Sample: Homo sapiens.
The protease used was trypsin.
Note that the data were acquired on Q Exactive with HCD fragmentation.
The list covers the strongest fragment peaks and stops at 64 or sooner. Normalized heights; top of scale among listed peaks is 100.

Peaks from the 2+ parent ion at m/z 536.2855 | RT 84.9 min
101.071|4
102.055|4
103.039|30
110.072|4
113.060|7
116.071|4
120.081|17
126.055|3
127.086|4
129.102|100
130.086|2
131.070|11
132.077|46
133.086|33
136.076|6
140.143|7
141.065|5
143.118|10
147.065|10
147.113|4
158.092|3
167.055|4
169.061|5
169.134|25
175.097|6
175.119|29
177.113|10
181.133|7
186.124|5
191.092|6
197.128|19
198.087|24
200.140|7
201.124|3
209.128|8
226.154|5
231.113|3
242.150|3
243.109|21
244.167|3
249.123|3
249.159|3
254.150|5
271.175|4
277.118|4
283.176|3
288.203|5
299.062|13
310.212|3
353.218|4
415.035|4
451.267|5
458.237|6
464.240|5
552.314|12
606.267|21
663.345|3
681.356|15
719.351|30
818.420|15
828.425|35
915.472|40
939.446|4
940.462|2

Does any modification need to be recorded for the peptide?
Yes, it is modified: carbamidomethylation on the N-terminus and carbamidomethylation on C6.

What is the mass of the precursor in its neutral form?
Take the m/z, subtract 1.00728, multiply what remains by 2, and you get 1070.556 Da.

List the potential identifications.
{"[Carbamidomethyl]-VPVLGC[Carbamidomethyl]VDR": "85%"}

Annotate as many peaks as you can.
175.119 y1; 606.267 y5; 719.351 y6; 818.420 y7; 915.472 y8; 458.237 y8++; 254.150 b2; 353.218 b3; 158.092 y1-NH3; 129.102 a1; 226.154 a2; 310.212 internal PVL

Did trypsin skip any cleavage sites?
None were missed.